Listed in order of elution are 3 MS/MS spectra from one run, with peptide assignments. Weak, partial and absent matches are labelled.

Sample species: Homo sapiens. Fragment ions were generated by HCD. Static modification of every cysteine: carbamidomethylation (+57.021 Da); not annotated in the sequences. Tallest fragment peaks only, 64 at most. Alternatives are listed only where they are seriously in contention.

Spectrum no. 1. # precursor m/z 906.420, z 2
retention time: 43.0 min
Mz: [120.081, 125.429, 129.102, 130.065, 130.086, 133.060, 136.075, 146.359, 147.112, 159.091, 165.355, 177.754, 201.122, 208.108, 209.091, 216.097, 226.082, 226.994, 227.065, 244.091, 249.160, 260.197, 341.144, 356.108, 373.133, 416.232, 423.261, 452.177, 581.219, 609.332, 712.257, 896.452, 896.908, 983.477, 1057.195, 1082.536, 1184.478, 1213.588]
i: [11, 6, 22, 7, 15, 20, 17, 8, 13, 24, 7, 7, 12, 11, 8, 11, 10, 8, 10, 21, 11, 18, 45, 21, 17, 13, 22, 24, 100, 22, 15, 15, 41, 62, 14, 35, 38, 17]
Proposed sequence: QPDQEMVSASEWYLK picked at isotope +1 (90%)
Mods: none
Calculated monoisotopic mass: 1809.8244 Da
From protein: 4-hydroxyphenylpyruvate dioxygenase (HPD, P32754)
Residues: 188-202
Precursor neutral mass: 1810.825 Da (M+1 peak)
Fragment matches:
* 581.219 = b5-NH3+
* 983.477 = y8+
* 341.144 = b3+
* 896.908 = prec-H2O++
* 1184.478 = b11-H2O+
* 1082.536 = y9+
* 452.177 = b4-NH3+
* 159.091 = imm W
* 129.102 = y1-H2O+
* 423.261 = y3+
* 609.332 = y4+
* 244.091 = DQ internal
* 260.197 = y2+
* 136.075 = imm Y
* 373.133 = DQE internal
* 1213.588 = y10+
* 712.257 = b6-NH3+
* 130.086 = y1-NH3+
* 896.452 = y7+
* 147.112 = y1+
* 208.108 = b2-H2O+
* 216.097 = DQ-CO internal
* 209.091 = b2-NH3+

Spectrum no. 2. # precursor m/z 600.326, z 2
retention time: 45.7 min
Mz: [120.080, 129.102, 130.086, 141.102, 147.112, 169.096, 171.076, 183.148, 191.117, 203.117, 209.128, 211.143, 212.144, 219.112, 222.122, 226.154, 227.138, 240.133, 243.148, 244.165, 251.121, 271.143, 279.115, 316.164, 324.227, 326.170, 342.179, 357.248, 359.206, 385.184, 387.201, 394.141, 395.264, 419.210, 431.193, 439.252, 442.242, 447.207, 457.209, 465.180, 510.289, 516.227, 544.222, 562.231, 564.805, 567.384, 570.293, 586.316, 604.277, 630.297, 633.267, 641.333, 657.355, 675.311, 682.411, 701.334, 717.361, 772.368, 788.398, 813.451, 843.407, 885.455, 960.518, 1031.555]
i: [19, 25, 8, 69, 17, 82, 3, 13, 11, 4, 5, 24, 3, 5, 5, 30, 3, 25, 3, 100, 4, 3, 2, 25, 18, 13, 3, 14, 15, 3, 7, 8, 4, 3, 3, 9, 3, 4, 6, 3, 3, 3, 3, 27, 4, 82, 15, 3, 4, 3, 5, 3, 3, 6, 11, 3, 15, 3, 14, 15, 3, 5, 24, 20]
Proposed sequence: APAFMDPLLPK (99%)
Mods: none
Calculated monoisotopic mass: 1198.6420 Da
From protein: 4-hydroxyphenylpyruvate dioxygenase (HPD, P32754)
Residues: 162-172
Precursor neutral mass: 1198.637 Da
Fragment matches:
* 244.165 = y2+
* 169.096 = b2+
* 567.384 = y5+
* 141.102 = a2+
* 226.154 = y2-H2O+
* 562.231 = PAFMD internal
* 316.164 = PAF internal
* 129.102 = y1-H2O+
* 240.133 = b3+
* 211.143 = PL internal
* 960.518 = y8+
* 1031.555 = y9+
* 120.080 = imm F
* 324.227 = PLL internal
* 147.112 = y1+
* 813.451 = y7+
* 359.206 = a4+
* 357.248 = y3+
* 326.170 = DPL internal
* 183.148 = PL-CO internal
* 682.411 = y6+
* 191.117 = AF-CO internal
* 439.252 = DPLL internal
* 394.141 = FMD internal
* 130.086 = y1-NH3+
* 387.201 = b4+
* 457.209 = MDPL internal
* 633.267 = b6+
* 219.112 = AF internal
* 222.122 = b3-H2O+
* 447.207 = PAFM internal
* 251.121 = FM-CO internal
* 564.805 = y10++
* 227.138 = y2-NH3+
* 843.407 = b8+
* 465.180 = AFMD internal
* 212.144 = PL internal iso1
* 279.115 = FM internal

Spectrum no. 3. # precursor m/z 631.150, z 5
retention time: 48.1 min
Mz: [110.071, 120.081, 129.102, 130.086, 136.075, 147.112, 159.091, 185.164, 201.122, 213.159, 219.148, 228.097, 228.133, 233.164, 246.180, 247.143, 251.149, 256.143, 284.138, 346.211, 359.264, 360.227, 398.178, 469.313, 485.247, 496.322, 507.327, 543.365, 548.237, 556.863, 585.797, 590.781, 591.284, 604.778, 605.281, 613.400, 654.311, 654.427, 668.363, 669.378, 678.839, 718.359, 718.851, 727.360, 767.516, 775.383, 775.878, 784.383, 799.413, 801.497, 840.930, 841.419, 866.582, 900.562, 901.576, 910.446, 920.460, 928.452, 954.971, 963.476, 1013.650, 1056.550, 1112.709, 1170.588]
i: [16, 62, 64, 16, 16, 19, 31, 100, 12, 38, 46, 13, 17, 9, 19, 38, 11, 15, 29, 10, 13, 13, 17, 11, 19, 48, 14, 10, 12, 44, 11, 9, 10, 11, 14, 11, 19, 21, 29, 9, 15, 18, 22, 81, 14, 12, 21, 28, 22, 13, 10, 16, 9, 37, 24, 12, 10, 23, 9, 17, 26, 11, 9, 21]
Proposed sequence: VIKQGKIVFVLSSALNPWNKEMGDHLVK picked at isotope +1 (50%); alternatively VIKQGKIVFVLSSALN[Deamidated]PWNKEMGDHLVK (40%)
Either deamidation, or the instrument picked a heavier isotope.
From protein: 4-hydroxyphenylpyruvate dioxygenase (HPD, P32754)
Residues: 61-88
Precursor neutral mass: 3150.714 Da (M+1 peak)
Fragment matches, taking the likeliest candidate:
* 185.164 = a2+
* 727.360 = y12++
* 129.102 = y1-H2O+
* 120.081 = imm F
* 496.322 = y4+
* 219.148 = VF-CO internal
* 556.863 = b10++
* 247.143 = VF internal
* 213.159 = b2+
* 159.091 = imm W
* 284.138 = PW internal
* 668.363 = y6+
* 784.383 = y13++
* 1013.650 = b9+
* 928.452 = y8+
* 799.413 = y7+
* 718.851 = y12-NH3++
* 775.878 = y13-NH3++
* 654.427 = b6+
* 1170.588 = y10+
* 246.180 = y2+
* 485.247 = y12+++
* 147.112 = y1+
* 718.359 = y12-H2O++
* 228.133 = LN internal
* 398.178 = NPW internal
* 963.476 = y17++
* 110.071 = imm H
* 130.086 = y1-NH3+
* 678.839 = y11++
* 256.143 = PW-CO internal
* 767.516 = b7+
* 507.327 = b9++
* 359.264 = y3+
* 360.227 = IVF internal
* 201.122 = LS internal
* 910.446 = y8-H2O+
* 775.383 = y13-H2O++
* 469.313 = b4+
* 585.797 = y10++
* 251.149 = HL internal
* 613.400 = b11++
* 1056.550 = y9+
* 840.930 = y14++
* 346.211 = VFV internal
* 1112.709 = b10+
* 954.971 = y17-NH3++
* 866.582 = b8+